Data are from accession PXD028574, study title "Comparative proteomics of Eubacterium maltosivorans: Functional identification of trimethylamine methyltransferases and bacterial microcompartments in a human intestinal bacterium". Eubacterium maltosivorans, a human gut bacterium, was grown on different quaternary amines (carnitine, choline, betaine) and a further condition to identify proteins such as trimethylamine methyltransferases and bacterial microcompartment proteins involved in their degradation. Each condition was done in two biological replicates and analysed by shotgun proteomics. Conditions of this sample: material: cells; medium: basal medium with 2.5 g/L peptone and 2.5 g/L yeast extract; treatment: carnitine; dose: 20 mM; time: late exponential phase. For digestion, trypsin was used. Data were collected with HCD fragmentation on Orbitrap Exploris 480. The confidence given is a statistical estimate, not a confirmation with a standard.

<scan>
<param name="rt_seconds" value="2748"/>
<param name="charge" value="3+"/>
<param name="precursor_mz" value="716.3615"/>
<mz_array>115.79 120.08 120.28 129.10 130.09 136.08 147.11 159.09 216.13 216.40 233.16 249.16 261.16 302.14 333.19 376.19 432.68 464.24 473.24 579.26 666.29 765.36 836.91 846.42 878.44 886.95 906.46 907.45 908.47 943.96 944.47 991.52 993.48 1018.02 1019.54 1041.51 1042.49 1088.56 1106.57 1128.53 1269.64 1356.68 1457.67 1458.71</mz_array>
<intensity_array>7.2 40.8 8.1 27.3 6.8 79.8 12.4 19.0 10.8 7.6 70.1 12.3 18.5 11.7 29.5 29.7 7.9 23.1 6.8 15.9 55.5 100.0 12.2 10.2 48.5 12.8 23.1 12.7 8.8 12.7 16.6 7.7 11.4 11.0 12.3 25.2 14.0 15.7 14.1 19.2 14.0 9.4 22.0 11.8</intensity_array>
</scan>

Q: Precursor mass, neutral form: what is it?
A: 2146.063 Da, calculated as (m/z − 1.00728) × 3.

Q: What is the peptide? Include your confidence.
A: LFDVSKTDISYIVSDMWK (firm, 99%)

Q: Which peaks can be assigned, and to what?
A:
120.08  immonium F
129.10  y1-H2O
130.09  y1-NH3
136.08  immonium Y
147.11  y1
159.09  immonium W
216.13  int(SK)
233.16  a2
261.16  b2
302.14  int(DVS)
333.19  y2
376.19  b3
464.24  y3
579.26  y4
666.29  y5
765.36  y6
836.91  y14++
878.44  y7
906.46  b8
943.96  y16++
944.47  y16++ isotope
1019.54  b9
1041.51  y8
1088.56  b10-H2O
1106.57  b10
1128.53  y9
1269.64  b11
1457.67  y12

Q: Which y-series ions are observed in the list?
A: y1, y2, y3, y4, y5, y6, y7, y8, y9, y12, y14 and y16.

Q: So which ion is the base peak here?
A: The m/z 765.36 peak is y6, meaning the last 6 residues (VSDMWK), charge 1+.